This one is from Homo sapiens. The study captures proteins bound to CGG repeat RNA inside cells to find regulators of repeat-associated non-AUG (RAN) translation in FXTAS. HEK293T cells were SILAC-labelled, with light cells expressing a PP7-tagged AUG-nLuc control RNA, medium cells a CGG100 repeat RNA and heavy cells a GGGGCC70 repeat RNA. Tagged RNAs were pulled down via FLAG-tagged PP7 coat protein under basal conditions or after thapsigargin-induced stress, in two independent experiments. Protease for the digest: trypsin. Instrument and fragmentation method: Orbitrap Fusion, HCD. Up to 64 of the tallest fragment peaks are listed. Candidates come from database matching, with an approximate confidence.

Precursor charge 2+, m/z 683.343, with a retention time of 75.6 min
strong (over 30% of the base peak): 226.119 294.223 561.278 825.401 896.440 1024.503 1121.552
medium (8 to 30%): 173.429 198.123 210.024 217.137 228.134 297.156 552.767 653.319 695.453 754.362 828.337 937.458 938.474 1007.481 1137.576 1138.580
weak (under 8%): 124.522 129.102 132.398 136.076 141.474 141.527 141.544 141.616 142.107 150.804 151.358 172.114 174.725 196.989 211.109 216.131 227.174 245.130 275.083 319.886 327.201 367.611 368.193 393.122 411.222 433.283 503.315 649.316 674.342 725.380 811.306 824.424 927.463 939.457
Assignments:
198.123 → int(PQ-CO)
217.137 → a2+
226.119 → int(PQ)
245.130 → b2+
294.223 → y2+
297.156 → int(PQA)
368.193 → int(PQAA)
552.767 → y10-NH3++
561.278 → y10++
653.319 → y5+
674.342 → prec-H2O++
754.362 → y6+
825.401 → y7+
896.440 → y8+
1007.481 → y9-NH3+
1024.503 → y9+
1121.552 → y10+
Best candidate: MLPQAATEDDIR(+6), 0.99
Chemical formula: C50[13C]6H94N16O21S; Bonds covered: 7 of 11; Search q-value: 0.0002; From protein: RNA-binding protein 10 (RBM10, P98175); Location: 135-146; Taxon: Homo sapiens; Precursor neutral mass: 1364.671 Da